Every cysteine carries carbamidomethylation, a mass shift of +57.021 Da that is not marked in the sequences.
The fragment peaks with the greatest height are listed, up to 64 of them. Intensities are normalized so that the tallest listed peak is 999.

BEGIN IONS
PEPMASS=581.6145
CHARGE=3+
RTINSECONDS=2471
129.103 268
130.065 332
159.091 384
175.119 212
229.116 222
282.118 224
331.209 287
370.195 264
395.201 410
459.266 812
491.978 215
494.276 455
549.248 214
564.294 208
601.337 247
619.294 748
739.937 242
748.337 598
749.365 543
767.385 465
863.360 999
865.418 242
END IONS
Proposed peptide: SGHLVSWLDECGAGVR
Probability: 0.99
Theoretical neutral mass: 1741.8206 Da
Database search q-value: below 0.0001
Organism: Caenorhabditis elegans
Explained peaks: 159.091 [imm. W]; 175.119 [y1+]; 229.116 [LD internal]; 282.118 [b3+]; 331.209 [y3+]; 395.201 [b4+]; 459.266 [y5+]; 494.276 [b5+]; 619.294 [y6+]; 748.337 [y7+]; 749.365 [b7-H2O+]; 767.385 [b7+]; 863.360 [y8+]

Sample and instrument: This sample is of Caenorhabditis elegans origin. The protease used was trypsin. Mass spectrometer: Orbitrap Exploris 480. Fragmentation method: HCD.